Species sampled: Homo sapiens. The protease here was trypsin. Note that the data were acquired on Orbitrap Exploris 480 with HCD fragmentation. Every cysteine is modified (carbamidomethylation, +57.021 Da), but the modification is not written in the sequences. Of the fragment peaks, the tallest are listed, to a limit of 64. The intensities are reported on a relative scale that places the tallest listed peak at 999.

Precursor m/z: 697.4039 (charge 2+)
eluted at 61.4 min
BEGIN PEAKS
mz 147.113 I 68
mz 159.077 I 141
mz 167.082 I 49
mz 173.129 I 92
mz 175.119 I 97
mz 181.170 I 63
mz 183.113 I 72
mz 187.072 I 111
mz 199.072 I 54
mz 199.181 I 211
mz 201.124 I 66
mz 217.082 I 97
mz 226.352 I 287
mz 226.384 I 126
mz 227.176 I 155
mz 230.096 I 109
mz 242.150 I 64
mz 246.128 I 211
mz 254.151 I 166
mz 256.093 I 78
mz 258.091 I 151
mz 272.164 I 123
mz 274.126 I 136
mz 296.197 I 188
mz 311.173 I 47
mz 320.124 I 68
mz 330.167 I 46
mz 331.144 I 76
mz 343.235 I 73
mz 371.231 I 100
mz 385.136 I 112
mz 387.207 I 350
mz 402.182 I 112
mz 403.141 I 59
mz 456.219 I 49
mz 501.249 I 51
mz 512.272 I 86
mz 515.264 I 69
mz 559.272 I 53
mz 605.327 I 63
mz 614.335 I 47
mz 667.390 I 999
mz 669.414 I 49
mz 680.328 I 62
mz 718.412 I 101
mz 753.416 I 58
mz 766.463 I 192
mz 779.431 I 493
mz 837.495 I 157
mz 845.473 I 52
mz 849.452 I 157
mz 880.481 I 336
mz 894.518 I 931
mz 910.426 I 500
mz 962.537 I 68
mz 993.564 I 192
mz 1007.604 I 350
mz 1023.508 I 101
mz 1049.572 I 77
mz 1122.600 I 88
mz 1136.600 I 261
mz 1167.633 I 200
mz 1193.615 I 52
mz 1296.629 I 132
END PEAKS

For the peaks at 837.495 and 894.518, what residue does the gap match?
The residue matching the gap of 57.023 is glycine (G), residue mass 57.021.

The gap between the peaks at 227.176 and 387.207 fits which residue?
gap=160.031; residue=cysteine (C) with carbamidomethylation; residue mass=160.031

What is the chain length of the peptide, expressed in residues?
Residues: 13.

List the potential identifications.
{"ILCIGAVPGLQPR": "99%"}

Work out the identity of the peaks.
175.119 -> y1, 667.390 -> y6, 766.463 -> y7, 837.495 -> y8, 894.518 -> y9, 1007.604 -> y10, 1167.633 -> y11, 227.176 -> b2, 387.207 -> b3, 199.181 -> a2, 242.150 -> internal-IGA, 254.151 -> internal-VPG, 331.144 -> internal-CIG, 402.182 -> internal-CIGA